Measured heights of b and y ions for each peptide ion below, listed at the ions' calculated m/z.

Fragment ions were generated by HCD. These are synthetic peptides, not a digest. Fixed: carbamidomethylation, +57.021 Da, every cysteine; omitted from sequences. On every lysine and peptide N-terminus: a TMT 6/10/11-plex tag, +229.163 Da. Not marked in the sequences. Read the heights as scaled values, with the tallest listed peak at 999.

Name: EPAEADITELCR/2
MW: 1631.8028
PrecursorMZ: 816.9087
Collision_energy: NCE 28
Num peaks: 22
175.12 100 y1
335.15 20 y2
359.21 999 b1
448.23 120 y3
456.27 40 b2
527.30 40 b3
577.28 20 y4
637.81 80 y11^2
656.35 90 b4
678.32 40 y5
727.38 50 b5
791.41 410 y6
842.41 410 b6
906.43 40 y7
955.49 60 b7
977.47 110 y8
1056.54 30 b8
1106.51 40 y9
1177.55 30 y10
1185.58 100 b9
1274.60 739 y11
1298.67 50 b10

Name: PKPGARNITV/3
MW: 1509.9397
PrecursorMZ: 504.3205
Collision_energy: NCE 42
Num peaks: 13
118.09 111 y1
219.13 380 y2
337.20 32 y6^2
342.74 999 b2^2
419.78 222 b4^2
455.30 444 b5^2
533.35 95 b6^2
590.37 95 b7^2
592.87 206 y9^2
602.36 48 y5
684.48 63 b2
730.42 95 y7
827.47 919 y8

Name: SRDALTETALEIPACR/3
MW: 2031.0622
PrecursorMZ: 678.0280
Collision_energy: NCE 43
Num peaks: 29
175.12 490 y1
237.16 60 b2^2
252.12 80 y4^2
294.67 490 b3^2
317.20 60 b1
330.19 130 b4^2
335.15 80 y2
386.73 80 b5^2
406.19 130 y3
437.25 150 b6^2
473.30 40 b2
501.77 460 b7^2
503.24 999 y4
552.30 519 b8^2
587.82 500 b9^2
588.33 320 b3
616.32 450 y5
644.36 170 b10^2
659.37 40 b4
708.88 150 b11^2
745.37 290 y6
772.45 50 b5
858.45 170 y7
929.49 140 y8
1002.54 80 b7
1030.54 80 y9
1103.59 40 b8
1159.58 40 y10
1174.63 70 b9

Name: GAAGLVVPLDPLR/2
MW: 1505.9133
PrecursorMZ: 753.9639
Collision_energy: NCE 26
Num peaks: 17
175.12 60 y1
287.19 10 b1
358.23 30 b2
385.26 999 y3
429.27 50 b3
486.29 10 b4
599.37 60 b5
698.44 100 b6
710.42 70 y6
797.51 230 b7
809.49 40 y7
908.56 40 y8
1007.65 20 b9
1078.66 30 y10
1122.67 669 b10
1149.70 20 y11
1332.81 20 b12